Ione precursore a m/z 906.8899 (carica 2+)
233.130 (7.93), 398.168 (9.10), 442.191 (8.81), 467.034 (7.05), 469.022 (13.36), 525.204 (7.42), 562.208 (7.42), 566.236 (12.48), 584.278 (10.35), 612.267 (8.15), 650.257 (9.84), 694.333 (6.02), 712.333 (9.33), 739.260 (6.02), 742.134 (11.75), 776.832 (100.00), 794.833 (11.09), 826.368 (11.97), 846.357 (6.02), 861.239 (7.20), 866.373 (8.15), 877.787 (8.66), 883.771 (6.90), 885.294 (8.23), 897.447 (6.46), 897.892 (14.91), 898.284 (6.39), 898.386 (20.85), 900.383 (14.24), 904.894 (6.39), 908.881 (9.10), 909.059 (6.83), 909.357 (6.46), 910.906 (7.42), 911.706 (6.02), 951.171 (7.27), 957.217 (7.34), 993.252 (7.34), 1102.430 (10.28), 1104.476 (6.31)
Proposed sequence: no confident match
Precursor neutral mass: 1811.765 Da

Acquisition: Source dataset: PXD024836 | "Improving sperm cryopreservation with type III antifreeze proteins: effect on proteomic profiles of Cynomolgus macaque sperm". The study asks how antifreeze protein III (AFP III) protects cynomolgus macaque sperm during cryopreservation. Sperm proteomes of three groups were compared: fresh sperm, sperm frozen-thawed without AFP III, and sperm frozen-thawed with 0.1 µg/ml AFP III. Proteins were subjected to digestion with trypsin. Mass spectrometer used: timsTOF Pro.